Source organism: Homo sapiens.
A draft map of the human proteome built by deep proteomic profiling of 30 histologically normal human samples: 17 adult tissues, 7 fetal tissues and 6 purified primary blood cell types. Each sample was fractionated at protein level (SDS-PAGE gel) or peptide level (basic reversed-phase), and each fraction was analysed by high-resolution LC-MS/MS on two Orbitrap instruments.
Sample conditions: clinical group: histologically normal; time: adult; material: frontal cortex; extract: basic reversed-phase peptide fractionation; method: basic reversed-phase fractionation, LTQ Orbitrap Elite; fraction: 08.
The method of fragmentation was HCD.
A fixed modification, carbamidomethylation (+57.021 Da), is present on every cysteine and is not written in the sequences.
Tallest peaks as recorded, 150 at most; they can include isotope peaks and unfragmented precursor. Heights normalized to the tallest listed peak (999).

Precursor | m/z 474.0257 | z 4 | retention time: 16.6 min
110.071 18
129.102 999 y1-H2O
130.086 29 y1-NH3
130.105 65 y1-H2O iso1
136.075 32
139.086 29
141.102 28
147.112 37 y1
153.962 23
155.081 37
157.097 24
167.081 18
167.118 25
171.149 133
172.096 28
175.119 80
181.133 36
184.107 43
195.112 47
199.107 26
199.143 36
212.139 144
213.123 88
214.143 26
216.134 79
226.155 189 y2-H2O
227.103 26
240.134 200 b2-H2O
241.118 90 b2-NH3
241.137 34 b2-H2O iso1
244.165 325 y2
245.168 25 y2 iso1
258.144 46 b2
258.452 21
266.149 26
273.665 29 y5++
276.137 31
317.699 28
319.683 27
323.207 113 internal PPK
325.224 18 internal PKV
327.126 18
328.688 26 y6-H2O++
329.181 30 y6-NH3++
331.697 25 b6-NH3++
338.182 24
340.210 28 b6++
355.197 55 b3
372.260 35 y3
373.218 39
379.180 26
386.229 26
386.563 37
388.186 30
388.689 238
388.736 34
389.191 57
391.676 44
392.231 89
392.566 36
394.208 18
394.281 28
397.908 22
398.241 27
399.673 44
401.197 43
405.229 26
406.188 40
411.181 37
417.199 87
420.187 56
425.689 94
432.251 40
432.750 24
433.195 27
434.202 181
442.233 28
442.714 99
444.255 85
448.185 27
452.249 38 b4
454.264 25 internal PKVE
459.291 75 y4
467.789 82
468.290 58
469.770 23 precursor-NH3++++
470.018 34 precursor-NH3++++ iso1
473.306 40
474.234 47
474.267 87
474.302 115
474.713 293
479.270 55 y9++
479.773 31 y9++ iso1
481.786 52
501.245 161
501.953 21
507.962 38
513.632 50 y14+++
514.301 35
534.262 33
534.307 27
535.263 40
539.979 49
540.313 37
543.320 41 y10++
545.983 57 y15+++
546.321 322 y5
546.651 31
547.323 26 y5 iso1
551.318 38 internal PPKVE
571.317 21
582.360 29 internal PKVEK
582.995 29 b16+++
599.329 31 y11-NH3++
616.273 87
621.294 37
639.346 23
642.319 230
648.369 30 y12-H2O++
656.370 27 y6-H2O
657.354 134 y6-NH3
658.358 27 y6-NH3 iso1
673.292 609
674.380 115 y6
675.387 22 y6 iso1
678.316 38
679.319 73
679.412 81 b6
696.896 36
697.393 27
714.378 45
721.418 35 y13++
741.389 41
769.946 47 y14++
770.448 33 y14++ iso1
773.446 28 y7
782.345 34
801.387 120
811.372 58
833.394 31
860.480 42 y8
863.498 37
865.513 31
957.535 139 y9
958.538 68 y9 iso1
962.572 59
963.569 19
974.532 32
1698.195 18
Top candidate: KEPPKVEKPSVQSSKPK
Chance of being right: 99%
Elemental formula: C84H145N23O26
Calculated mass: 1892.0731 Da
From protein: Microtubule-associated protein 6 (MAP6, Q96JE9)
Neutral mass: 1892.074 Da